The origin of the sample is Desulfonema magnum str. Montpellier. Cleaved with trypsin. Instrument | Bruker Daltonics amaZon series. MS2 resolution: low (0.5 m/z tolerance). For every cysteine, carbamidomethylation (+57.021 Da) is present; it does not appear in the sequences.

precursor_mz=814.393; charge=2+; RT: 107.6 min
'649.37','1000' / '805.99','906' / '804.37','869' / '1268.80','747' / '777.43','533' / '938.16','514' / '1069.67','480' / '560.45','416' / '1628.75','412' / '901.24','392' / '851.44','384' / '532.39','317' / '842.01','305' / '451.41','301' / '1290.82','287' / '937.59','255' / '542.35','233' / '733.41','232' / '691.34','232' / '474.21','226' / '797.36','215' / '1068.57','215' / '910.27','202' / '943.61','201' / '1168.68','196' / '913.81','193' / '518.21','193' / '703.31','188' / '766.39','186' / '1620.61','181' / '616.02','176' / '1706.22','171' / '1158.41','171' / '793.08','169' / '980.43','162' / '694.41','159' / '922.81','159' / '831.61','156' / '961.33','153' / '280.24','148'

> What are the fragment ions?
451.41 -> y3 +IYR, 649.37 -> y5 +PT, 777.43 -> y7 +GA, 937.59 -> y8 +C, 1068.57 -> y9 +M, 1268.80 -> y11 +TV, 560.45 -> b5, 691.34 -> b6 +M, 851.44 -> b7 +C, 1290.82 -> b12, 542.35 -> b5-18, 961.33 -> b9-18, 532.39 -> a5

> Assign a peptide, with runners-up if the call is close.
YPVTVMCGAPTIYR [secure, 99%]

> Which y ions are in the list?
y3, y5, y7, y8, y9 and y11.

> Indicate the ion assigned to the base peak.
That's y5 at m/z 649.37, in other words the last 5 residues (PTIYR), charge 1+.

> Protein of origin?
AMP-binding enzyme (dnm_063620, A0A975BRD5), residues 276 to 289.

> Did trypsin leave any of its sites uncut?
Zero missed sites.